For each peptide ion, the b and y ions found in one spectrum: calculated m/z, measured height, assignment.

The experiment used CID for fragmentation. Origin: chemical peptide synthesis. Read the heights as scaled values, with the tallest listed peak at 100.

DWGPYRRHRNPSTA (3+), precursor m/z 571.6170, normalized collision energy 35
191.103	9 = y2
278.135	4 = y3
302.114	21 = b2
323.169	3 = y6²⁺
359.135	5 = b3
375.187	23 = y4
388.180	4 = b6²⁺
391.699	13 = y7²⁺
456.188	8 = b4
466.230	42 = b7²⁺
469.749	52 = y8²⁺
489.230	39 = y5
612.810	48 = b9²⁺
619.251	14 = b5
629.332	10 = y10²⁺
645.331	25 = y6
669.832	100 = b10²⁺
677.858	22 = y11²⁺
706.369	42 = y12²⁺
718.358	5 = b11²⁺
761.874	5 = b12²⁺
775.352	15 = b6
782.390	62 = y7
799.408	8 = y13²⁺
812.398	30 = b13²⁺
931.453	4 = b7
938.492	4 = y8
1068.512	1 = b8

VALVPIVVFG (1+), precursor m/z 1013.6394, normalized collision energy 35
284.197	1 = b3
322.176	1 = y3
383.265	7 = b4
421.245	1 = y4
480.318	8 = b5
534.329	1 = y5
593.402	35 = b6
631.381	84 = y6
692.471	100 = b7
730.450	7 = y7
791.539	72 = b8
843.534	5 = y8
914.571	1 = y9
938.607	93 = b9

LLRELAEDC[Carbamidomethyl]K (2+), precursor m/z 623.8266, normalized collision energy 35
227.175	2 = b2
307.143	43 = y2
313.205	1 = b5²⁺
368.171	1 = y6²⁺
383.277	3 = b3
413.245	1 = b7²⁺
422.170	8 = y3
432.692	1 = y7²⁺
470.759	1 = b8²⁺
510.743	2 = y8²⁺
512.319	5 = b4
550.774	1 = b9²⁺
551.213	3 = y4
567.285	2 = y9²⁺
625.403	1 = b5
696.440	9 = b6
735.334	2 = y6
825.483	20 = b7
864.377	3 = y7
940.510	100 = b8
1020.478	1 = y8
1100.541	8 = b9
1133.562	1 = y9

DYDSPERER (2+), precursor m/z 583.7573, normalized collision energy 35
175.119	3 = y1
279.098	3 = b2
295.156	1 = y4²⁺
304.162	2 = y2
343.683	4 = y5²⁺
387.199	100 = y6²⁺
394.124	2 = b3
432.180	1 = b7²⁺
444.712	4 = y7²⁺
460.263	6 = y3
481.157	2 = b4
496.701	1 = b8²⁺
526.244	85 = y8²⁺
578.209	1 = b5
589.305	1 = y4
686.358	1 = y5
707.252	1 = b6
773.390	1 = y6
863.353	1 = b7
888.417	1 = y7
992.396	6 = b8

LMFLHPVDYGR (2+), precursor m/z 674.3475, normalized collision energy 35
232.140	1 = y2
245.132	6 = b2
305.153	1 = y5²⁺
353.680	1 = y6²⁺
370.202	2 = b6²⁺
392.200	14 = b3
395.204	37 = y3
422.209	14 = y7²⁺
477.249	4 = b8²⁺
478.751	6 = y8²⁺
505.284	5 = b4
510.231	38 = y4
552.285	23 = y9²⁺
587.292	4 = b10²⁺
609.299	8 = y5
617.805	15 = y10²⁺
642.343	77 = b5
706.352	100 = y6
739.396	1 = b6
838.464	6 = b7
843.411	46 = y7
953.491	32 = b8
956.495	12 = y8
1103.563	7 = y9
1116.555	2 = b9
1173.576	3 = b10
1234.604	1 = y10

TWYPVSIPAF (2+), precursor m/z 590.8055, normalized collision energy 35
166.086	1 = y1
237.123	2 = y2
288.134	6 = b2
334.176	90 = y3
447.260	26 = y4
451.198	19 = b3
534.292	19 = y5
548.250	2 = b4
633.361	1 = y6
647.319	15 = b5
730.413	14 = y7
734.351	26 = b6
847.435	100 = b7
893.477	4 = y8
944.488	3 = b8
1015.525	19 = b9

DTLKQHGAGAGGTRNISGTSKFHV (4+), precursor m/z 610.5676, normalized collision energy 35
206.452	1 = y5³⁺
217.082	7 = b2
240.134	2 = y6³⁺
255.145	11 = y2
259.141	1 = y7³⁺
284.484	5 = b8³⁺
288.152	1 = y8³⁺
303.491	1 = b9³⁺
309.174	1 = y5²⁺
327.170	1 = b10³⁺
330.166	4 = b3
362.193	11 = b6²⁺
365.184	1 = b12³⁺
388.208	2 = y7²⁺
390.704	15 = b7²⁺
402.214	6 = y3
415.895	2 = y11³⁺
426.222	11 = b8²⁺
431.725	4 = y8²⁺
450.901	7 = b14³⁺
454.733	4 = b9²⁺
458.261	4 = b4
468.585	4 = y13³⁺
488.267	4 = y9²⁺
488.915	9 = b15³⁺
490.251	12 = b10²⁺
511.271	6 = y15³⁺
518.762	5 = b11²⁺
526.610	9 = b16³⁺
530.278	9 = y16³⁺
530.309	9 = y4
545.288	5 = y10²⁺
547.273	7 = b12²⁺
553.957	14 = y17³⁺
555.620	12 = b17³⁺
572.964	53 = y18³⁺
574.627	15 = b18³⁺
586.320	86 = b5
617.341	5 = y5
618.650	11 = y19³⁺
623.339	3 = y11²⁺
661.337	8 = y20³⁺
673.862	6 = y12²⁺
675.847	4 = b14²⁺
680.019	7 = b21³⁺
702.373	23 = y13²⁺
704.035	20 = y21³⁺
718.388	6 = y6
723.378	37 = b6
729.042	17 = b22³⁺
730.884	69 = y14²⁺
732.869	8 = b15²⁺
766.402	24 = y15²⁺
774.728	7 = b23³⁺
775.410	28 = y7
775.412	28 = y23³⁺
780.400	9 = b7
789.411	5 = b16²⁺
794.913	100 = y16²⁺
830.432	33 = y17²⁺
832.927	4 = b17²⁺
851.437	3 = b8
858.942	24 = y18²⁺
861.438	4 = b18²⁺
862.442	7 = y8
908.458	1 = b9
911.961	4 = b19²⁺
927.472	4 = y19²⁺
955.477	5 = b20²⁺
975.526	3 = y9
979.496	1 = b10
991.501	5 = y20²⁺
1019.525	2 = b21²⁺
1036.517	1 = b11
1055.549	1 = y21²⁺
1089.569	1 = y10
1093.538	1 = b12
1162.615	1 = y23²⁺
1194.586	1 = b13
1346.718	1 = y12
1403.739	1 = y13
1464.730	1 = b15

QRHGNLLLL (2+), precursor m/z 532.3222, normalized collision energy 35
245.186	10 = y2
285.167	4 = b2
297.149	1 = b5²⁺
353.691	6 = b6²⁺
358.270	1 = y3
390.242	1 = y7²⁺
410.233	41 = b7²⁺
422.226	2 = b3
466.775	100 = b8²⁺
468.293	1 = y8²⁺
471.354	1 = y4
479.247	1 = b4
585.397	1 = y5
593.290	2 = b5
642.419	1 = y6
706.374	4 = b6
779.477	6 = y7
819.458	13 = b7
932.542	1 = b8
935.578	1 = y8

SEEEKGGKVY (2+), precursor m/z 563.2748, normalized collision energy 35
182.081	8 = y1
217.082	18 = b2
262.147	1 = y5²⁺
281.150	13 = y2
302.135	1 = b5²⁺
326.195	1 = y6²⁺
346.124	6 = b3
390.716	2 = y7²⁺
409.245	2 = y3
423.204	5 = b8²⁺
455.237	17 = y8²⁺
466.266	2 = y4
472.738	100 = b9²⁺
475.167	9 = b4
519.759	4 = y9²⁺
523.287	14 = y5
603.262	3 = b5
651.382	13 = y6
660.284	2 = b6
717.305	3 = b7
780.425	12 = y7
845.400	29 = b8
909.468	17 = y8
944.468	11 = b9
1038.510	1 = y9

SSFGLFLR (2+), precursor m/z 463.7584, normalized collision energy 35
175.071	26 = b2
175.119	26 = y1
288.203	13 = y2
303.192	1 = y5²⁺
322.140	6 = b3
376.726	100 = y6²⁺
379.161	10 = b4
420.242	6 = y7²⁺
435.271	68 = y3
492.245	27 = b5
548.355	21 = y4
605.377	82 = y5
639.314	6 = b6
752.398	97 = b7
752.445	97 = y6
839.477	1 = y7

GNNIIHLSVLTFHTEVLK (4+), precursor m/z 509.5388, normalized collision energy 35
147.113	1 = y1
172.072	4 = b2
180.136	1 = y3²⁺
260.197	1 = y2
286.115	4 = b3
291.832	1 = y7³⁺
295.181	1 = y5²⁺
325.174	2 = b6²⁺
325.515	2 = y8³⁺
359.265	1 = y3
363.210	8 = y9³⁺
363.711	8 = y6²⁺
381.716	2 = b7²⁺
396.233	4 = y10³⁺
399.199	15 = b4
425.233	4 = b8²⁺
425.243	4 = y11³⁺
437.245	4 = y7²⁺
474.767	8 = b9²⁺
487.769	10 = y8²⁺
488.308	8 = y4
531.309	1 = b10²⁺
544.311	22 = y9²⁺
559.630	1 = b15³⁺
581.833	2 = b11²⁺
584.014	18 = y15³⁺
589.356	2 = y5
592.653	1 = b16³⁺
593.845	27 = y10²⁺
622.028	100 = y16³⁺
637.361	7 = y11²⁺
649.342	3 = b6
660.042	1 = y17³⁺
693.903	8 = y12²⁺
723.896	1 = b13²⁺
726.414	2 = y6
762.426	2 = b7
762.433	2 = y13²⁺
774.420	1 = b14²⁺
818.975	3 = y14²⁺
849.458	1 = b8
873.483	1 = y7
875.517	1 = y15²⁺
888.476	1 = b16²⁺
932.538	1 = y16²⁺
948.526	1 = b9
974.531	1 = y8
1061.610	1 = b10
1087.615	1 = y9
1273.715	1 = y11

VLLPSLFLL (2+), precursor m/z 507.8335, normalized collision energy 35
213.160	28 = b2
245.186	29 = y2
326.244	48 = b3
392.254	61 = y3
423.297	38 = b4
592.370	4 = y5
623.413	85 = b6
689.423	100 = y6
770.481	69 = b7
802.507	7 = y7
883.565	79 = b8
915.591	1 = y8

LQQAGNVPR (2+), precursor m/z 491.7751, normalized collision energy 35
175.119	3 = y1
242.150	39 = b2
243.145	4 = y4²⁺
272.172	38 = y2
370.208	15 = b3
371.204	15 = y7²⁺
371.240	15 = y3
435.233	9 = y8²⁺
441.246	12 = b4
485.283	8 = y4
498.267	1 = b5
542.305	23 = y5
612.310	4 = b6
613.342	40 = y6
711.378	15 = b7
741.400	100 = y7
808.431	2 = b8
869.459	1 = y8